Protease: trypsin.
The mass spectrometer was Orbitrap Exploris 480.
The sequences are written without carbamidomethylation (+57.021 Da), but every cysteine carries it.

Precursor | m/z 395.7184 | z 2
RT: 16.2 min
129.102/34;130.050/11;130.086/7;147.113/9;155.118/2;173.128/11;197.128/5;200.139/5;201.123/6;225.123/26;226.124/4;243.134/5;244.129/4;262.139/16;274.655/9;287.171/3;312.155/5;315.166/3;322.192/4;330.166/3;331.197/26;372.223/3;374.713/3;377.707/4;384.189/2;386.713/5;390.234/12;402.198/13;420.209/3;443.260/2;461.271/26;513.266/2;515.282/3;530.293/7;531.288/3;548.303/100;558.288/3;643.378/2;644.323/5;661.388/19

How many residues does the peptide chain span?
Its length is 7 residues.

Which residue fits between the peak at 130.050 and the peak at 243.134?
Delta = 113.084; match: leucine or isoleucine (L/I) (residue mass 113.084).

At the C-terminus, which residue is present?
The residue is lysine (K).

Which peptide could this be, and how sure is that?
(+42.01)-SLSAKDK 99%

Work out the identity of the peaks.
mz,ion
129.102,y1-H2O
130.050,b1
130.086,y1-NH3
147.113,y1
173.128,internal LS-CO
200.139,internal AK
201.123,internal LS
225.123,b2-H2O
243.134,b2
244.129,y2-H2O
262.139,y2
274.655,y5 2+
287.171,internal SAK
312.155,b3-H2O
315.166,internal AKD
322.192,y6-H2O 2+
330.166,b3
331.197,y6 2+
372.223,y3-H2O
386.713,p-H2O 2+
390.234,y3
402.198,internal SAKD
443.260,y4-H2O
461.271,y4
530.293,y5-H2O
548.303,y5
643.378,y6-H2O
644.323,b6
661.388,y6

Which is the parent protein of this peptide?
Globin domain-containing protein (LOC127357144, A0A8P4KH56), residues 2 to 8.